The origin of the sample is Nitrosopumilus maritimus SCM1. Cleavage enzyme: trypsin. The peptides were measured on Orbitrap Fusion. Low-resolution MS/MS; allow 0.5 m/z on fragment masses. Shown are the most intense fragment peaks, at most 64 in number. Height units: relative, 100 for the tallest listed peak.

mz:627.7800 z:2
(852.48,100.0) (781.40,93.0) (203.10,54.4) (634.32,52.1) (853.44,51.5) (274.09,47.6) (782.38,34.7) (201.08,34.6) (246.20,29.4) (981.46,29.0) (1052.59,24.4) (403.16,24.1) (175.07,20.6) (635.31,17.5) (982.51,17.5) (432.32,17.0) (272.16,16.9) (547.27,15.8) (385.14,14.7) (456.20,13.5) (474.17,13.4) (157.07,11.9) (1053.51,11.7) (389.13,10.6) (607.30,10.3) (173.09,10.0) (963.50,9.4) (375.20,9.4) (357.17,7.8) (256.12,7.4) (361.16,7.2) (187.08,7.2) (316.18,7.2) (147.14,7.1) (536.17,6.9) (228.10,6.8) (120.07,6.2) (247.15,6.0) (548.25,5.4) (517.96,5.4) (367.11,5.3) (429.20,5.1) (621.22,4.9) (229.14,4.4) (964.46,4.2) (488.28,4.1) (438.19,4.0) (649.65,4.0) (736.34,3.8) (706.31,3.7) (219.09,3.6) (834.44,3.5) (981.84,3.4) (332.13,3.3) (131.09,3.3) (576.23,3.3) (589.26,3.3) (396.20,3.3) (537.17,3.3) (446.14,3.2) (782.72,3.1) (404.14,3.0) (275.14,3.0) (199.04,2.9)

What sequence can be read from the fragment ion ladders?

Taking the precursor at m/z 627.7800 with its charge of 2+, we get a neutral mass of 1253.545 Da.

Reading from the C-terminal end, the y series starts at water plus a proton (19.018):
y1 147.14: +128.12 = K/Q
y2 246.20: +99.06 = V
y3 361.16: +114.96 = D
y4 432.32: +71.16 = A
y5 547.27: +114.95 = D
y6 634.32: +87.05 = S
y7 781.40: +147.08 = F
y8 852.48: +71.08 = A
y9 981.46: +128.98 = E
y10 1052.59: +71.13 = A
Whole peptide (MH+) minus the last y ion: 201.96 = tentatively A + M, or D + S, or T + T, order unknown

The b-ion series, read from the N-terminus, with a start of 1.007 (one proton):
b2 203.10: +202.09 = tentatively A + M, or D + S, or T + T, order unknown
b3 274.09: +70.99 = A
b4 403.16: +129.07 = E
b5 474.17: +71.01 = A
b6 621.22: +147.05 = F

Sequence with mass gaps: <gap 202.09>AEAFSDADV(K/Q).

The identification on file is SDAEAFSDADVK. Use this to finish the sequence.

202.09 = SD (calculated 202.059)
Total: 1253.541 Da calculated, 1253.545 Da from the precursor.

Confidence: high, 99%
Fragment matches: y1 147.14; y2 246.20; y3 361.16; y4 432.32; y5 547.27; y6 634.32; y7 781.40; y8 852.48; y9 981.46; y10 1052.59; b2 203.10; b3 274.09; b4 403.16; b5 474.17; b6 621.22; y2-H2O 228.10; y8-H2O 834.44; y9-H2O 963.50; b3-H2O 256.12; b4-H2O 385.14; b5-H2O 456.20; a2 175.07; a4 375.20; a5 446.14; F immonium 120.07; b4 isotope 404.14; y5 isotope 548.25; y6 isotope 635.31; y7 isotope 782.38; y8 isotope 853.44; y10 isotope 1053.51